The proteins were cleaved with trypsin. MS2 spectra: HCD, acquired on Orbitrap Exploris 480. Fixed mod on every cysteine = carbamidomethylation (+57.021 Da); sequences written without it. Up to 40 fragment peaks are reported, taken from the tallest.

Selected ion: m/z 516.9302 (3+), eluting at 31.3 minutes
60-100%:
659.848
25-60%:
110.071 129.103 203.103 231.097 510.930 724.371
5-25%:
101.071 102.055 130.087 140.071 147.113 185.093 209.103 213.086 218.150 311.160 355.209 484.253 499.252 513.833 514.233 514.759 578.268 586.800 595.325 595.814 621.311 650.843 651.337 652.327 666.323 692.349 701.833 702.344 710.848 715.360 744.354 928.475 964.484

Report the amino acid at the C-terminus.
K (lysine).

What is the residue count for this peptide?
13 residues in total.

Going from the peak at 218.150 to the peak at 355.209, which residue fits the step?
Gap of 137.059 observed, consistent with residue mass 137.059 for histidine (H).

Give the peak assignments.
147.113 -> y(1) +K | 218.150 -> y(2) +A | 355.209 -> y(3) +H | 484.253 -> y(4) +E | 621.311 -> y(5) +H | 311.160 -> y(5)++ | 692.349 -> y(6) +A | 595.325 -> y(10)++ | 659.848 -> y(11)++ +E | 724.371 -> y(12)++ +E | 231.097 -> b(2) +TE | 744.354 -> b(6) | 928.475 -> b(8) +IA | 666.323 -> b(11)++ +HEH | 129.103 -> y(1)-H2O | 130.087 -> y(1)-NH3 | 650.843 -> y(11)-H2O++ | 651.337 -> y(11)-NH3++ | 715.360 -> y(12)-H2O++ | 213.086 -> b(2)-H2O | 203.103 -> a(2) | 510.930 -> precursor-H2O+++ | 209.103 -> int. AH | 102.055 -> imm E | 110.071 -> imm H

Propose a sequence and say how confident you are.
TEEERVIAHEHAK 99%

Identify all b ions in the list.
b2, b6, b8 and b11.

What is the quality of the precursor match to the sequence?
The error is -0.3 ppm relative to the theoretical m/z of 516.9303.